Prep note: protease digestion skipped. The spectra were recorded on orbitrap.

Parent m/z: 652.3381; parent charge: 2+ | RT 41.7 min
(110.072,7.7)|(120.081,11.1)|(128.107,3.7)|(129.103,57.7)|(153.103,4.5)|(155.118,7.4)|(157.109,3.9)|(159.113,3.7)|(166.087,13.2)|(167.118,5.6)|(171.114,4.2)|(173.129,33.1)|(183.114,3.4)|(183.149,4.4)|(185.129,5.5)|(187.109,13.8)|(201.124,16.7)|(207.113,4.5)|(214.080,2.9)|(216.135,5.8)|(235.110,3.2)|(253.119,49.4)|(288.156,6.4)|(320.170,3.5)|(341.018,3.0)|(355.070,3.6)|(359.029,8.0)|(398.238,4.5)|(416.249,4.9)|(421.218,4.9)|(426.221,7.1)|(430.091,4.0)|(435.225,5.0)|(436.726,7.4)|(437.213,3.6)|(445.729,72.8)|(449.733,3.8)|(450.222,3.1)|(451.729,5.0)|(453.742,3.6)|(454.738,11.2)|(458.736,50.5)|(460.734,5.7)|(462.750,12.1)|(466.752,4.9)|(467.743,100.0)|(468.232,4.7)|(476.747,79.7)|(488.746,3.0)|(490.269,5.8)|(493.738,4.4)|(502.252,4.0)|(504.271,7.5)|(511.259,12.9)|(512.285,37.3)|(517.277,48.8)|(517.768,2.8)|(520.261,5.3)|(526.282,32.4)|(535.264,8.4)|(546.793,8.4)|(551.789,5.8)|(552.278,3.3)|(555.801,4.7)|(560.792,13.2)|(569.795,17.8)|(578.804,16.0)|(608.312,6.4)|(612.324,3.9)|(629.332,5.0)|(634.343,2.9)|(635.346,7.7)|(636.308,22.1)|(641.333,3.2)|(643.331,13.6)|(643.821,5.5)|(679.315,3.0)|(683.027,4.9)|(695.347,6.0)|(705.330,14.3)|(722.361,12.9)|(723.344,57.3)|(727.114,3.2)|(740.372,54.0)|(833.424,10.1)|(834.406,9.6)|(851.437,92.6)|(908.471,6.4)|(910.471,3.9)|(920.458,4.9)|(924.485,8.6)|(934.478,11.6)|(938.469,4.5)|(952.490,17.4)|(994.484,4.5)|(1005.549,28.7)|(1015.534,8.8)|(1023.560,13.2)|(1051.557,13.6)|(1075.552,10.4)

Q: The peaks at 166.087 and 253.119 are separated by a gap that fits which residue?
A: The peaks are 87.032 apart, matching serine (S) with residue mass 87.032.

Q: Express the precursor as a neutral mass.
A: M = (m/z − 1.00728) × 2 = 1302.662 Da.

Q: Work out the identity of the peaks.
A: [(120.08, "imm F"), (159.11, "int(VS-CO)"), (166.09, "y1"), (173.13, "int(TV-CO)"), (183.11, "int(TV-H2O)"), (187.11, "int(VS)"), (201.12, "int(TV)"), (216.14, "int(SK)"), (235.11, "y2-H2O"), (253.12, "y2"), (288.16, "int(TVS)"), (320.17, "b2"), (416.25, "int(SKTV)"), (421.22, "b3"), (426.22, "b7 2+"), (435.23, "y4-H2O"), (467.74, "b8-H2O 2+"), (468.23, "b8-NH3 2+"), (476.75, "b8 2+"), (517.28, "b9-H2O 2+"), (517.77, "b9-NH3 2+"), (526.28, "b9 2+"), (535.26, "b4"), (560.79, "b10-H2O 2+"), (569.80, "b10 2+"), (608.31, "a5"), (636.31, "b5"), (643.33, "prec-H2O 2+"), (643.82, "prec-NH3 2+"), (695.35, "a6"), (705.33, "b6-H2O"), (723.34, "b6"), (833.42, "b7-H2O"), (834.41, "b7-NH3"), (851.44, "b7"), (924.49, "a8"), (934.48, "b8-H2O"), (952.49, "b8"), (1023.56, "a9"), (1051.56, "b9")]

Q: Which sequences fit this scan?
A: {"RYTNTSKTVSF": "99%"}

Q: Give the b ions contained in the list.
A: b2, b3, b4, b5, b6, b7, b8, b9 and b10.

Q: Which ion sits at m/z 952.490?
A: m/z 952.490 corresponds to b8, i.e. the first 8 residues (RYTNTSKT), charge 1+.